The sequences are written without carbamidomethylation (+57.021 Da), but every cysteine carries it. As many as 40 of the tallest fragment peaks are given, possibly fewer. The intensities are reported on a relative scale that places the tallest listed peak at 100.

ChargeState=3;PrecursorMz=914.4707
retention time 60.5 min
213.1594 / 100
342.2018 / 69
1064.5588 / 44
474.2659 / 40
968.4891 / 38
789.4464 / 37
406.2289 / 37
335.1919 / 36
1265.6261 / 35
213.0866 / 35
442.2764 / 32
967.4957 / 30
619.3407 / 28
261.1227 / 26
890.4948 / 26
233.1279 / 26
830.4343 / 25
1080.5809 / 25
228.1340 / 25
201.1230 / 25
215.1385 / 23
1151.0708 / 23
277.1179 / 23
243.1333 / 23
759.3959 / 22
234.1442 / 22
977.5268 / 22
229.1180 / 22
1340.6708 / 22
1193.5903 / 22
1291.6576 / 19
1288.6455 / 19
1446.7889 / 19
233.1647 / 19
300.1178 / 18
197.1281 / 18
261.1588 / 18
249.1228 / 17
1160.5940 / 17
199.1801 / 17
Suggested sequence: no peptide assigned
Neutral mass: 2740.390 Da

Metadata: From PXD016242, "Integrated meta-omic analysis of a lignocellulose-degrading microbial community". Conditions of this sample: organism: SEM1b microbial consortium (Ruminiclostridium thermocellum, Coprothermobacter proteolyticus, Methanothermobacter thermautotrophicus and others); material: cells from culture; medium: spruce cellulose medium; time: 18 h. Enzyme: trypsin. The instrument in this experiment was Q Exactive; ions were fragmented by HCD.